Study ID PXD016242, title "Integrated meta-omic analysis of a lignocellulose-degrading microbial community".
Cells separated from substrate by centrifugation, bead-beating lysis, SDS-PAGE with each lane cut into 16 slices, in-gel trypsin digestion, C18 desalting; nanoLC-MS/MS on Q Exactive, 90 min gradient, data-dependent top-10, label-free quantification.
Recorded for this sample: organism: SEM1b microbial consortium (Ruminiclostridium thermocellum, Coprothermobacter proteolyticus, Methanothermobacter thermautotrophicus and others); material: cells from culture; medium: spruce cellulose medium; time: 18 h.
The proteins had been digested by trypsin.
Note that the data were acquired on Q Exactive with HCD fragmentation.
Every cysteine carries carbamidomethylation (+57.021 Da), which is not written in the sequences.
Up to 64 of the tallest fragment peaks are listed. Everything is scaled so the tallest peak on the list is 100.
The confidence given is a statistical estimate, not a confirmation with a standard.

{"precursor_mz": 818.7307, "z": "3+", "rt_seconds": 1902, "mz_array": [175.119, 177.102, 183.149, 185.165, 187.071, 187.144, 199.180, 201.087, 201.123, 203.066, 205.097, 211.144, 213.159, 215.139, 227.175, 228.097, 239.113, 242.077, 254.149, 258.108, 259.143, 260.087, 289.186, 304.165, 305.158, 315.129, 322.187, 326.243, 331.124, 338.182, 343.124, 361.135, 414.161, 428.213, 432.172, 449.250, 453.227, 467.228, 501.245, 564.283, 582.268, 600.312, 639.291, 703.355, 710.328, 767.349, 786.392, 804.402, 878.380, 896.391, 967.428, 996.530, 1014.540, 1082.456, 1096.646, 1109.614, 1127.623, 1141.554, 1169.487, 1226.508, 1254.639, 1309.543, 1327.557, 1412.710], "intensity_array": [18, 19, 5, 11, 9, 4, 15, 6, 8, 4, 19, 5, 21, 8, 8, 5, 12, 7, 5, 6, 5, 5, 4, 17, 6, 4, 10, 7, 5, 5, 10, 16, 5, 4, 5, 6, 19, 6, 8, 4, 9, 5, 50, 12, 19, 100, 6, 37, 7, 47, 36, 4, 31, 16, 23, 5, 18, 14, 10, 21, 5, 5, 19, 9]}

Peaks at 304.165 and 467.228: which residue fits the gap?
That is a gap of 163.063, so it matches tyrosine (Y) (residue mass 163.063).

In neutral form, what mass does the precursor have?
The m/z less the proton mass (1.00728), all multiplied by 3, is 2453.170 Da.

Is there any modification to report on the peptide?
No reportable modification.

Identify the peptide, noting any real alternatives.
GFVYVHTPIITGSDAEGAGEMFR (confident, 99%)

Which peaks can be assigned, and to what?
175.119: y1, 177.102: a2, 183.149: internal PI-CO, 187.071: internal DA, 187.144: internal IT-CO, 199.180: internal II-CO, 201.087: internal AE, 203.066: internal SD, 205.097: b2, 211.144: internal PI, 215.139: internal IT, 227.175: internal II, 239.113: internal HT, 242.077: internal GSD-H2O, 258.108: internal AEG, 260.087: internal GSD, 304.165: b3, 305.158: y2-NH3, 315.129: internal EGAG, 322.187: y2, 331.124: internal GSDA, 338.182: internal VHT, 361.135: internal TGSD, 449.250: internal HTPI, 453.227: y3, 467.228: b4, 501.245: internal YVHT, 582.268: y4, 639.291: y5, 703.355: b6, 710.328: y6, 767.349: y7, 786.392: b7-H2O, 804.402: b7, 878.380: y8-H2O, 896.391: y8, 967.428: y9, 996.530: b9-H2O, 1014.540: b9, 1082.456: y10, 1109.614: b10-H2O, 1127.623: b10, 1169.487: y11, 1226.508: y12, 1309.543: y13-H2O, 1327.557: y13